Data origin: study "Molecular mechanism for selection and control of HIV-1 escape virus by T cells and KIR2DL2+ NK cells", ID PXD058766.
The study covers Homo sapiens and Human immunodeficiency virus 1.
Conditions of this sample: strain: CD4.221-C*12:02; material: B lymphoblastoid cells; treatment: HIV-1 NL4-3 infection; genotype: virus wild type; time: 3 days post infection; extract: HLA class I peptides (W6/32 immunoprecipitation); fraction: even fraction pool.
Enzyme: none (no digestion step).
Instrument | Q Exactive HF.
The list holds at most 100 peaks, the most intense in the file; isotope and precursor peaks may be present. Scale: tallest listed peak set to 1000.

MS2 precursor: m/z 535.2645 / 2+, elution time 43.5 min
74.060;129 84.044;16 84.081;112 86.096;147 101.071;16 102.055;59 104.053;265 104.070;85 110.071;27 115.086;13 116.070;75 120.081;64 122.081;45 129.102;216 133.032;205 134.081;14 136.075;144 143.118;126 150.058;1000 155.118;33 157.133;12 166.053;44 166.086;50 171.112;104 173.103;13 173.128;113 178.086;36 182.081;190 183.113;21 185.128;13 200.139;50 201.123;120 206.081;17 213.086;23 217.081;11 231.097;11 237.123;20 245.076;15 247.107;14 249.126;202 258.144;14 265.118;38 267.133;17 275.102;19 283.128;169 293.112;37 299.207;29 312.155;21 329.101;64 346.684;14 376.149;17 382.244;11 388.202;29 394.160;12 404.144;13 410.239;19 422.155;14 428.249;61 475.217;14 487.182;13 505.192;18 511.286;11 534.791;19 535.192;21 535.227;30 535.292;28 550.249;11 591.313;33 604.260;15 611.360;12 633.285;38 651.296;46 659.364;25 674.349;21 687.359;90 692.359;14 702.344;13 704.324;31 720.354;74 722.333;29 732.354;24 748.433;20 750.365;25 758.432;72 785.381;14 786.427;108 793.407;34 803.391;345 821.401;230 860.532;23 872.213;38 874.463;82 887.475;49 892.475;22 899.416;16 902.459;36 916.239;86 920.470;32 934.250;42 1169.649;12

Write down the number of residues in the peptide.
9 residues in total.

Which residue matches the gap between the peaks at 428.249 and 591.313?
The spacing comes out at 163.064. That corresponds to tyrosine (Y), residue mass 163.063.

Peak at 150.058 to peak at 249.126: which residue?
The two peaks differ by 99.068; this matches valine (V), residue mass 99.068.

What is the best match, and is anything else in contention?
VAKEYETVM
Reliability: 0.99

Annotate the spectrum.
| m/z | ion |
|---|---|
| 74.060 | T immonium |
| 84.044 | E-H2O immonium |
| 84.081 | K-NH3 immonium |
| 102.055 | E immonium |
| 104.053 | M immonium |
| 136.075 | Y immonium |
| 143.118 | a_2 |
| 150.058 | y_1 |
| 171.112 | b_2 |
| 173.128 | int TV-CO |
| 183.113 | int TV-H2O |
| 200.139 | int AK |
| 201.123 | int TV |
| 213.086 | int ET-H2O |
| 231.097 | int ET |
| 249.126 | y_2 |
| 258.144 | int KE |
| 265.118 | int EY-CO |
| 275.102 | int EY-H2O |
| 293.112 | int EY |
| 299.207 | b_3 |
| 376.149 | int YET-H2O |
| 394.160 | int YET |
| 404.144 | int EYE-H2O |
| 410.239 | b_4-H2O |
| 422.155 | int EYE |
| 428.249 | b_4 |
| 550.249 | int KEYE |
| 591.313 | b_5 |
| 692.359 | a_6 |
| 702.344 | b_6-H2O |
| 720.354 | b_6 |
| 793.407 | a_7 |
| 803.391 | b_7-H2O |
| 821.401 | b_7 |
| 892.475 | a_8 |
| 899.416 | y_7 |
| 902.459 | b_8-H2O |
| 920.470 | b_8 |

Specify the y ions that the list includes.
y1, y2 and y7.

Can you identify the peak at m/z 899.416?
The annotation at m/z 899.416 is y_7, which stands for the last 7 residues (KEYETVM), charge 1+.

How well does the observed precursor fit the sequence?
The computed m/z is 535.2654; the error is therefore -1.6 ppm.